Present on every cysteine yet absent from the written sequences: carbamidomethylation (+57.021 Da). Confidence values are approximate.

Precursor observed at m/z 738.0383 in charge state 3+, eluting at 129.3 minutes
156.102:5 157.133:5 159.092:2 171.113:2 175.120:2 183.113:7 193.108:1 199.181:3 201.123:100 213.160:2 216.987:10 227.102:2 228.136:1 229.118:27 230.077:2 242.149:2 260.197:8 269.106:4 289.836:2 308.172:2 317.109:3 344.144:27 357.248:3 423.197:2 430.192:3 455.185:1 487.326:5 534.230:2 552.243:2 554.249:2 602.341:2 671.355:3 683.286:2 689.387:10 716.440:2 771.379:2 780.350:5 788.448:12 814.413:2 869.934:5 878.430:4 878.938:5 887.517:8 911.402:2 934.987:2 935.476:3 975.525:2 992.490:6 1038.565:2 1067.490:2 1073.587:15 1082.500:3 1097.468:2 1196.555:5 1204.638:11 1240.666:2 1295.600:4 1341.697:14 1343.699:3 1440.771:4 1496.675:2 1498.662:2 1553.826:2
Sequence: DLDIEN(deam)GIHMWVVSDNLLK [probable, 95%]
Modified residues: deamidation on N6 | Precursor error: +2.2 ppm | Intensity explained: 75% | Bonds covered: 12 of 18 | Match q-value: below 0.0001 | Taxon: Streptococcus mutans | Observed mass: 2211.093 Da | Order not fixed by the main ion series: D1-L2, E5-I8, N16-L17, L18-K19
Ions assigned: 159.092 = immonium W | 171.113 = GI internal | 201.123 = a2 | 229.118 = b2 | 230.077 = DN internal | 260.197 = y2 | 269.106 = HM internal | 308.172 = GIH internal | 317.109 = SDN internal | 344.144 = b3 | 423.197 = N(deam)GIH internal | 430.192 = SDNL internal | 455.185 = HMW internal | 487.326 = y4 | 554.249 = HMWV internal | 602.341 = y5 | 671.355 = y11++ | 683.286 = b6-H2O | 689.387 = y6 | 788.448 = y7 | 869.934 = y15-NH3++ | 878.430 = y15++ | 878.938 = y15++ isotope | 887.517 = y8 | 911.402 = b16-H2O++ | 934.987 = y16++ | 992.490 = y17++ | 1073.587 = y9 | 1204.638 = y10 | 1341.697 = y11

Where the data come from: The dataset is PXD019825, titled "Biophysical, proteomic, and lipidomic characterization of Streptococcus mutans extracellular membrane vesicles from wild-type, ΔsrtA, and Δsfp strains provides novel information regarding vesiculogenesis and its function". Sample organism: Streptococcus mutans serotype C. Experimental condition: material: cytoplasmic membrane; medium: Terleckyj defined medium; genotype: sfp deletion. The digestion used trypsin. Data acquired on Q Exactive HF.